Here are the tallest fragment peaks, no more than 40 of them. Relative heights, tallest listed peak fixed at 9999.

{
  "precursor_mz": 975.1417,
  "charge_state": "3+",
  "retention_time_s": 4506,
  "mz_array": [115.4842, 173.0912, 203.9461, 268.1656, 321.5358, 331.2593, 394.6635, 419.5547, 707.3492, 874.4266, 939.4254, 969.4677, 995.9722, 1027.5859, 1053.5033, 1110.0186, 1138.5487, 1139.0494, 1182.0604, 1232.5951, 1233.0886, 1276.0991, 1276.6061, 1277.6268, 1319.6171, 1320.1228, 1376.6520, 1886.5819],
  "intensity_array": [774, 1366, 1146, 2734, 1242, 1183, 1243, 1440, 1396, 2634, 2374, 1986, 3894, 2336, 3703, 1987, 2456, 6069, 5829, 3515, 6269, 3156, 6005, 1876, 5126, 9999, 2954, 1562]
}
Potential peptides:
1. ATLSSTSGLDLMSESGEGEISPQREVSR 90%
Modifications: none
Theoretical neutral mass: 2922.3877 Da
Matched intensity: 77%
Protein: LIM domain only protein 7 (LMO7, Q8WWI1)
Location: 1006-1033
Species: Homo sapiens
Order taken from the database: A1-T2, M12-R28
Annotation: 939.4254 (y17 2+), 995.9722 (y18 2+), 1053.5033 (y19 2+), 1110.0186 (y20 2+), 1138.5487 (y21 2+), 1182.0604 (y22 2+), 1232.5951 (y23 2+), 1276.0991 (y24 2+), 1319.6171 (y25 2+), 173.0912 (b2), 268.1656 (b3-H2O), 969.4677 (p-NH3 3+), 1139.0494 (y21 2+ iso1), 1233.0886 (y23 2+ iso1), 1276.6061 (y24 2+ iso1), 1320.1228 (y25 2+ iso1)

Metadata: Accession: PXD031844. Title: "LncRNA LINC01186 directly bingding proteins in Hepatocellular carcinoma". The biological source of the sample is Homo sapiens. Protease: trypsin. Measured on Orbitrap Fusion (HCD).